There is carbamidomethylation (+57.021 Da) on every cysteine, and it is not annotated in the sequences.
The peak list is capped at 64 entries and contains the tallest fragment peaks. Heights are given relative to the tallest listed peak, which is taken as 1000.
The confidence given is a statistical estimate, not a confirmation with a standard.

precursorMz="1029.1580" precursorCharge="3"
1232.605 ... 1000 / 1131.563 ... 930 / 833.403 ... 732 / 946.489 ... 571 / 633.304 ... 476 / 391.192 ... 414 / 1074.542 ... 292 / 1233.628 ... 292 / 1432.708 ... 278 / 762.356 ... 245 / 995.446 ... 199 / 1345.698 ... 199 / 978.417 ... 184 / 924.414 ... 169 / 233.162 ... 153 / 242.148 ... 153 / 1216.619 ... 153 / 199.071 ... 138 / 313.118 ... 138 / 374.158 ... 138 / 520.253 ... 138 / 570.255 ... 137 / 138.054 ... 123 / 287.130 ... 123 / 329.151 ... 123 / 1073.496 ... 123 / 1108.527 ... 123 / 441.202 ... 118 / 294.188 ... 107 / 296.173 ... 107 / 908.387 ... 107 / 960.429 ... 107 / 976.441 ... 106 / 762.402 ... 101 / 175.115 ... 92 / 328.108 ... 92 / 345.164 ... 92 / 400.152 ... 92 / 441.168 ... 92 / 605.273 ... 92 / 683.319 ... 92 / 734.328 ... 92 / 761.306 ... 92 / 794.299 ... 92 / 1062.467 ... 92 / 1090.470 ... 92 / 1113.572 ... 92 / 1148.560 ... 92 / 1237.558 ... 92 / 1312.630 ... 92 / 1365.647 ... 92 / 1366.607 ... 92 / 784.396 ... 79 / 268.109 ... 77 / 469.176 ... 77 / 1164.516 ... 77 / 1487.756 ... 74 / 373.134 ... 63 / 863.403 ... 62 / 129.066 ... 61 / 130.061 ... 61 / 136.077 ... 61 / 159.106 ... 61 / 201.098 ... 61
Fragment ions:
ion	m/z
imm(Y)	136.077
a2+	233.162
LQ internal	242.148
y2-NH3+	287.130
NEE internal	373.134
y3+	391.192
y6+	762.356
y7+	833.403
b7+	924.414
y8+	946.489
b8-NH3+	978.417
b8+	995.446
y9+	1074.542
b9+	1108.527
y10-H2O+	1113.572
y10+	1131.563
y11+	1232.605
y12+	1345.698
b11+	1365.647
y13+	1432.708
Plausible peptides:
- FLNEEYQALQESNSSLTGQLAELESER | 99%
Formula: C131H205N35O51 | Share of listed intensity explained: 55% | Backbone bonds with an ion: 13 of 26 | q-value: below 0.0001 | Neutral mass: 3084.452 Da | Residues whose order the peaks leave open: F1-Q7, Q10-E11, S12-S14, E22-E24, S25-R27

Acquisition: Source species: Sus scrofa domesticus. Sperm pellets extracted in urea/thiourea/CHAPS buffer, cleaned by 1D SDS-PAGE, in-gel trypsin digestion; nanoLC C18 180 min gradient on TripleTOF 5600, data-dependent acquisition for the spectral library and SWATH for quantification. Sample conditions: material: spermatozoa. Protease: trypsin. Spectra from TripleTOF 5600.